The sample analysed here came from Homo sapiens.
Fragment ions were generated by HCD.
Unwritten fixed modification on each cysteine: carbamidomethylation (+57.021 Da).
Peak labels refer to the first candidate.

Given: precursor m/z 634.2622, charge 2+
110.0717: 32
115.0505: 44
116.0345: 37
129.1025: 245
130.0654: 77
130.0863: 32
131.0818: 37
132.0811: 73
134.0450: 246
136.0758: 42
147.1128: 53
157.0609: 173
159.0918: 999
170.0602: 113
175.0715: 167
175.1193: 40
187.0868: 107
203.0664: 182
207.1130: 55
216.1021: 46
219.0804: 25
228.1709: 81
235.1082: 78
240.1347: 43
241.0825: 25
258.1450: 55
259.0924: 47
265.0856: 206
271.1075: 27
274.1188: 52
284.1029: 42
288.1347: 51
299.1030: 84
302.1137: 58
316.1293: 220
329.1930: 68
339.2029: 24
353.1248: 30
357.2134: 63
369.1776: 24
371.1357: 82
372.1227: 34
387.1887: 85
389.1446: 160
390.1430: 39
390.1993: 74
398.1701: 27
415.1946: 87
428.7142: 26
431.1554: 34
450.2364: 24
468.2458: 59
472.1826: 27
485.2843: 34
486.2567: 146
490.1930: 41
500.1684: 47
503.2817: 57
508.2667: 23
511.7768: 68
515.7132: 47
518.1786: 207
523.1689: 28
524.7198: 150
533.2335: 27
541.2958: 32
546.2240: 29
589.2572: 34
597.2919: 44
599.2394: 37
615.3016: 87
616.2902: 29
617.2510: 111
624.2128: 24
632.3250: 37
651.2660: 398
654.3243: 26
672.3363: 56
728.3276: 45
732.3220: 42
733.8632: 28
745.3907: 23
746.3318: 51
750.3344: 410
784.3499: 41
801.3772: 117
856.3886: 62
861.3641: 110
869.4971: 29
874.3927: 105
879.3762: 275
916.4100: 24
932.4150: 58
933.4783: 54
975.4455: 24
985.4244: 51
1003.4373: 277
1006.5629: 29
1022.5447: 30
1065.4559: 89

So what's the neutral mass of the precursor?
Taking the proton mass 1.00728 off the m/z and then multiplying by 2 gives 1266.510 Da.

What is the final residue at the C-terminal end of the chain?
D = aspartate.

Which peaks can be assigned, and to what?
y1 +D	134.0450
y2 +M	265.0856
y4 +EE	523.1689
y5 +K	651.2660
y6 +V	750.3344
y7 +E	879.3762
y8 +W	1065.4559
y8^2	533.2335
b2 +SD	203.0664
b3 +W	389.1446
b5 +EV	617.2510
b7 +KE	874.3927
b8 +E	1003.4373
y1-18	116.0345
y6-18	732.3220
y7-18	861.3641
y8-17^2	524.7198
b3-18	371.1357
b6-17	728.3276
b7-18	856.3886
b8-18	985.4244
a2	175.0715
a8	975.4455
internal VK	228.1709
internal KE-18	240.1347
internal EE-18	241.0825
internal KE	258.1450
internal EE	259.0924
internal DW-28	274.1188
internal WE-28	288.1347
internal DW	302.1137
internal WE	316.1293
internal EVK-18	339.2029
internal EVK	357.2134
internal KEE-18	369.1776
internal KEE	387.1887
internal WEV	415.1946
internal DWE	431.1554
internal EVKE	486.2567
Imm-W	159.0918

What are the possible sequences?
SDWEVKEEMD (0.99)

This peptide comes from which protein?
Eukaryotic translation initiation factor 3 subunit D (EIF3D, O15371), residues 166 to 175.

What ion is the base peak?
The peak at m/z 159.0918 belongs to Imm-W, i.e. the immonium ion of tryptophan.

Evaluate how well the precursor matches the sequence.
theoretical_mz=634.2610; error=+1.9 ppm.